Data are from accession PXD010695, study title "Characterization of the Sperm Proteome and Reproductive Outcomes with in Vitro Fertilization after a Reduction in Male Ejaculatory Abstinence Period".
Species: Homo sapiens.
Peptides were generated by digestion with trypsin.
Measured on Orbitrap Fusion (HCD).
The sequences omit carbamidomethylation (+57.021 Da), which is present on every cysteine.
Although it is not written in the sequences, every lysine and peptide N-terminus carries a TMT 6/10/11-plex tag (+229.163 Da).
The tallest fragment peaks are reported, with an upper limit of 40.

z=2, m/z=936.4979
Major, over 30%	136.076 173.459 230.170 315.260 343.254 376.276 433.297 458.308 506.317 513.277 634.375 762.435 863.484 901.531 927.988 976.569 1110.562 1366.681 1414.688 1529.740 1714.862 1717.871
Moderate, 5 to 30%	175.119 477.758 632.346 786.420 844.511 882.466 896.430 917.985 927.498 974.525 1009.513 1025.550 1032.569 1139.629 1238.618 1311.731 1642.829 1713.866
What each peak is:
cleaved tag	230.170
y(4)	458.308
y(12)	1529.740
b(1)	343.254
b(9)	1414.688
b(6)	976.569
b(5)	863.484
a(1)	315.260
b(2)	506.317
prec-NH3++	927.988
imm(Y)	136.076
b(3)	634.375
y(11)	1366.681
b(4)	762.435
y(9)	1110.562
y(10)	1238.618
prec-H2O++	927.498
y(7)	896.430
y(1)	175.119
b(7)	1139.629
y(8)	1009.513
Hits:
1) LYQQTIYCDILGR [0.99]
Mods: only the fixed ones
Elemental formula: C81[13C]4H135N20[15N]O24S
Calculated mass: 1870.9814 Da
Precursor error: -0.1 ppm
Share of listed intensity explained: 61%
Cleavages seen: 9 of 12
Measured neutral mass: 1870.981 Da